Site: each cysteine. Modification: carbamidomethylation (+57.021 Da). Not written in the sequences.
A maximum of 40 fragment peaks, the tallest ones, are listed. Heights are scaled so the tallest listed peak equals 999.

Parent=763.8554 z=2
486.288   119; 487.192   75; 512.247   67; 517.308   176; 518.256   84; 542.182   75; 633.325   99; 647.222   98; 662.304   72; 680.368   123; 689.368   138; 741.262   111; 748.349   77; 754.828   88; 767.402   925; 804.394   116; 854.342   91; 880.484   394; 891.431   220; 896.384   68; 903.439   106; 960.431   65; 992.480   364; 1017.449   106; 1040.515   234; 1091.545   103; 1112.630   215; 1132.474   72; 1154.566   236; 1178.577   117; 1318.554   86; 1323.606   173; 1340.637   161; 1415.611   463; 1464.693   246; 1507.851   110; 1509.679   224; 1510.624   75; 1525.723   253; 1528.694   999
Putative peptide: GEWNCISYTQLR
Confidence in the match: secure, 99%
Mods: only the fixed ones | Elemental formula: C66H99N19O21S | Mass error: -1.4 ppm | Explained intensity: 36% | Bonds covered: 7 of 11 | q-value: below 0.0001
Matched peaks:
487.192,b4
512.247,y8-NH3^2
517.308,y4
647.222,b5
662.304,y10-NH3^2
680.368,y5
767.402,y6
880.484,y7
1040.515,y8
1154.566,y9
1323.606,y10-NH3
1340.637,y10
Looks chimeric with: LPWDGPDDM[+15.9949]PLEK, 2+, precursor 764.85. Ions: y4 486.288, y5 633.325, y6 748.349, y8 960.431, y9 1017.449, y10 1132.474, y11 1318.554, y12 1415.611

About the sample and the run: Protease: trypsin. Tandem mass spectra were obtained on timsTOF Pro.